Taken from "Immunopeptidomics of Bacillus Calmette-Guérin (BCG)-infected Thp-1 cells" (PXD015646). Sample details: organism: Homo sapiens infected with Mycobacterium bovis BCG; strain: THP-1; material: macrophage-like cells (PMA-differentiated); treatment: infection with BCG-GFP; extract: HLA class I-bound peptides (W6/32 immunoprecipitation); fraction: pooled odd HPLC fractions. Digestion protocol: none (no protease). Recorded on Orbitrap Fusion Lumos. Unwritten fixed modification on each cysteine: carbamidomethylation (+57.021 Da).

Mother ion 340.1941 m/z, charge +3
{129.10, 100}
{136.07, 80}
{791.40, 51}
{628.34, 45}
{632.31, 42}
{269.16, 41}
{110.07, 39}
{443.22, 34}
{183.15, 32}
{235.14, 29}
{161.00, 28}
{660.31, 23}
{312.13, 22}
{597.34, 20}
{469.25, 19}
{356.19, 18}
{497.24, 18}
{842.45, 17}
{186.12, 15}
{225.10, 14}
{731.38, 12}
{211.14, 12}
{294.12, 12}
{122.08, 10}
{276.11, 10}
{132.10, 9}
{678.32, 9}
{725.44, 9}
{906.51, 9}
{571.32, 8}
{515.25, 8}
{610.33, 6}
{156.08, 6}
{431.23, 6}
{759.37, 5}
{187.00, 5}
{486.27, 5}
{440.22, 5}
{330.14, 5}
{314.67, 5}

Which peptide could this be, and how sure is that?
{"KVYGKSSHL": "high, 99%"}

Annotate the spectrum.
132.10 = y1, 269.16 = y2, 356.19 = y3, 443.22 = y4, 571.32 = y5, 628.34 = y6, 314.67 = y6^2, 791.40 = y7, 610.33 = y6-H2O, 211.14 = b2-NH3, 431.23 = b4-NH3, 186.12 = internal GK, 225.10 = internal SH, 294.12 = internal SSH-H2O, 312.13 = internal SSH, 440.22 = internal KSSH, 110.07 = immonium H, 136.07 = immonium Y

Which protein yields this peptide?
Krueppel-like factor 13 (KLF13, Q9Y2Y9, Homo sapiens), residues 176 to 184; number of other genes with the same peptide: 1.

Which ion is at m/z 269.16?
At m/z 269.16 the ion is y2, which denotes the last 2 residues (HL), charge 1+.